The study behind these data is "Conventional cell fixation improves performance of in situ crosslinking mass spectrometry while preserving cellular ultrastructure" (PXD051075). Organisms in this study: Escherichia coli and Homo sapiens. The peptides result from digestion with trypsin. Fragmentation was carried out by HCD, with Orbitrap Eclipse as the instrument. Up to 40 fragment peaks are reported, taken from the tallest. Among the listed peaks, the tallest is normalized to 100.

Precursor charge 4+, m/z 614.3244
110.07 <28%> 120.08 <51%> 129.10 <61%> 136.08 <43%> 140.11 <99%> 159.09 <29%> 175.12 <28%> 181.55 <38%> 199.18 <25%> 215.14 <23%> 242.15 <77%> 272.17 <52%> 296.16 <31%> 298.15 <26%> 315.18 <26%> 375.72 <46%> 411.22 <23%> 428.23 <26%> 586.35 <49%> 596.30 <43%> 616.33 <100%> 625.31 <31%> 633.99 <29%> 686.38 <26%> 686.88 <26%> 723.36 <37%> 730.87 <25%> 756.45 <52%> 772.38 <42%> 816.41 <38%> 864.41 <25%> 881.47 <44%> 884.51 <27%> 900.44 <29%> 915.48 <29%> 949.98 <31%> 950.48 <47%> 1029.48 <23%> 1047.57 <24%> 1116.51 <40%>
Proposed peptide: GK[Propionyl]WKPPMIDNPSYQGIWKPR
Assignment confidence: good
Molecular formula: C115H172N30O28S
Calculated mass: 2453.2678 Da
Precursor error: +0.3 ppm
Cleavages seen: 13 of 19
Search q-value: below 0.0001
Ion assignments:
136.08 → Imm-Y
159.09 → Imm-W
175.12 → y1
242.15 → b2
272.17 → y2
315.18 → int(WK)
375.72 → b6^2
411.22 → y10^3
428.23 → b3
586.35 → y4
616.33 → y10^2
730.87 → y12^2
756.45 → y6
881.47 → b7
884.51 → y7
949.98 → y16^2
950.48 → y16^2 M+1
1047.57 → y8